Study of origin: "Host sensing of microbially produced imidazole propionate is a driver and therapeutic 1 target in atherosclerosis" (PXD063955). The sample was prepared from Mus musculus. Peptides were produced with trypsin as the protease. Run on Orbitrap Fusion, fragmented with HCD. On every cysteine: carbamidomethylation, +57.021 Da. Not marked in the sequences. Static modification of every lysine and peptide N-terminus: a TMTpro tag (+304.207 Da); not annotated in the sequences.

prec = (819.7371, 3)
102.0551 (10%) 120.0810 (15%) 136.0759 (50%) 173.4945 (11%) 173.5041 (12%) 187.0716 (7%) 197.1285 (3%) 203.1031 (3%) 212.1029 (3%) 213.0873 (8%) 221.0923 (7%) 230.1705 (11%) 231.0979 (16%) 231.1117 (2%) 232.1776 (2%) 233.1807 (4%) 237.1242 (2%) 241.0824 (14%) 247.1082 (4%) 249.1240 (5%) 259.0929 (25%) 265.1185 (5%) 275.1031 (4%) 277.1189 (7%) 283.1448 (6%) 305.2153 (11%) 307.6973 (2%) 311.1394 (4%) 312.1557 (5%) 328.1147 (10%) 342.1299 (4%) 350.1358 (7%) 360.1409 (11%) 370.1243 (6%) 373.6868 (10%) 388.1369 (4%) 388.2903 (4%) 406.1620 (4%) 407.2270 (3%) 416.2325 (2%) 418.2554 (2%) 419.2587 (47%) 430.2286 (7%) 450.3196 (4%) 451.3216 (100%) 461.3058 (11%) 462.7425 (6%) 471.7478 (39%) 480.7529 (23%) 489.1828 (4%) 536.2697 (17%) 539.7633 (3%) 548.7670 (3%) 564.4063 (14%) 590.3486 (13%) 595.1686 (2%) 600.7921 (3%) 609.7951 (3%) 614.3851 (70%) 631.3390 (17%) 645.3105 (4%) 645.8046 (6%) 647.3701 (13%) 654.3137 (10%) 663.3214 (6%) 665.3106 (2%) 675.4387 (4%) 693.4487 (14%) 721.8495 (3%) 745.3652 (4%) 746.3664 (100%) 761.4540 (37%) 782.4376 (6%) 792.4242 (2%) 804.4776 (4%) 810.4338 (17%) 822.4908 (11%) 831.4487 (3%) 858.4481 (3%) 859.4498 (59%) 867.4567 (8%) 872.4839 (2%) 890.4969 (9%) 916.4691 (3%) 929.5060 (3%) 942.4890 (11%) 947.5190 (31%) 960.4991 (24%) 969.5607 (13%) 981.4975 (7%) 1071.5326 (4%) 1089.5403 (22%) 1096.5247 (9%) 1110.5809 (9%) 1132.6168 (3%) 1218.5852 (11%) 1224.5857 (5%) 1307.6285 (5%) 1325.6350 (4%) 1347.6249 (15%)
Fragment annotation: y1 +K 451.3216, y2 +Y 614.3851, y2^2 307.6973, y3 +F 761.4540, y4 +E 890.4969, y5 +G 947.5190, y6 +Y 1110.5809, b1 +N 419.2587, b3 +PD 631.3390, b4 +D 746.3664, b5 +I 859.4498, b6 +T 960.4991, b7 +Q(+0.98) 1089.5403, b8 +E 1218.5852, b9 +E 1347.6249, y4-H2O 872.4839, y5-H2O 929.5060, b6-H2O 942.4890, b7-H2O 1071.5326, int(GE) 187.0716, int(TQ(+0.98)-CO) 203.1031, int(PD) 213.0873, int(YG) 221.0923, int(TQ(+0.98)) 231.0979, int(Q(+0.98)E-H2O) 241.0824, int(EF-CO) 249.1240, int(Q(+0.98)E) 259.0929, int(EF) 277.1189, int(FY-CO) 283.1448, int(FY) 311.1394, int(PDD) 328.1147, int(TQ(+0.98)E-H2O) 342.1299, int(EYG) 350.1358, int(TQ(+0.98)E) 360.1409, int(Q(+0.98)EE-H2O) 370.1243, int(Q(+0.98)EE) 388.1369, int(TQ(+0.98)EE) 489.1828, Imm-E 102.0551, Imm-F 120.0810, Imm-Y 136.0759, whole tag 305.2153
Leading candidate: NPDDITQ(+0.98)EEYGEFYK
Match confidence: 0.99
Next best: none found
Monoisotopic mass: 2456.1880 Da
Error: +0.6 ppm
Matched intensity: 66%
Bonds covered: 13 of 14
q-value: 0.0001
From protein: Heat shock protein HSP 90-beta (Hsp90ab1, P11499)
Location: 292-306
Organism: Mus musculus
Order taken from the database: P2-D3